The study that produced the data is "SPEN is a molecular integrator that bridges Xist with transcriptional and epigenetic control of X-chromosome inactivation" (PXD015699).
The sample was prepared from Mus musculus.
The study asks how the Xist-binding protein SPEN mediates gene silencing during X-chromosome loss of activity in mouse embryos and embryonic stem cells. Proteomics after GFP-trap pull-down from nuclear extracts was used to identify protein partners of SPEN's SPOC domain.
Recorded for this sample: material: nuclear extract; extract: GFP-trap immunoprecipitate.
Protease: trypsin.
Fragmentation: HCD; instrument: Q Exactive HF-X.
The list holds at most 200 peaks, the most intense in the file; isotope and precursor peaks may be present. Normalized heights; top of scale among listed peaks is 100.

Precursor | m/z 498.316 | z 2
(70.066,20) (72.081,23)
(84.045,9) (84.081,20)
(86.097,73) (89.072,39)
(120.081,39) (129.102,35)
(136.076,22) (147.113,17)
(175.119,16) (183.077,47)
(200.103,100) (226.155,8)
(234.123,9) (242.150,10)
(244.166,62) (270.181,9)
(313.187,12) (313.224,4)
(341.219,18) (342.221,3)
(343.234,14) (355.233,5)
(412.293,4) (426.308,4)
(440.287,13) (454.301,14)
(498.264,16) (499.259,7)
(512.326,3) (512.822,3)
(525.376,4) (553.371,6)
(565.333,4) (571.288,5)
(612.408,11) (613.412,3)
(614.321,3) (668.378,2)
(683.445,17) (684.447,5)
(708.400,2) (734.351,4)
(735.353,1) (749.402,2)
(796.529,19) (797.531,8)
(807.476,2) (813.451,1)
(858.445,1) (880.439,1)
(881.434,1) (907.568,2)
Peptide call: AQLAGLVVPK, 99%
Explained intensity: 70%; Bonds covered: 6 of 9; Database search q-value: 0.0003; From protein: Splicing factor YJU2 (Yju2, Q9D6J3); Location: 251-260; Observed mass: 994.617 Da; Stretches of unproven order: A1-Q2, G5-V7
Marked peaks:
70.066,imm. P
72.081,imm. V
84.045,imm. Q-NH3
84.081,imm. K-NH3
86.097,imm. L/I
129.102,y1-H2O+
147.113,y1+
183.077,b2-NH3+
200.103,b2+
226.155,y2-H2O+
242.150,int. QL
244.166,y2+
270.181,int. GLV
313.187,b3+
341.219,int. AGLV
342.221,int. AGLV M+1
343.234,y3+
355.233,int. LAGL
612.408,y6+
613.412,y6+ M+1
683.445,y7+
684.447,y7+ M+1
796.529,y8+
797.531,y8+ M+1
907.568,y9-NH3+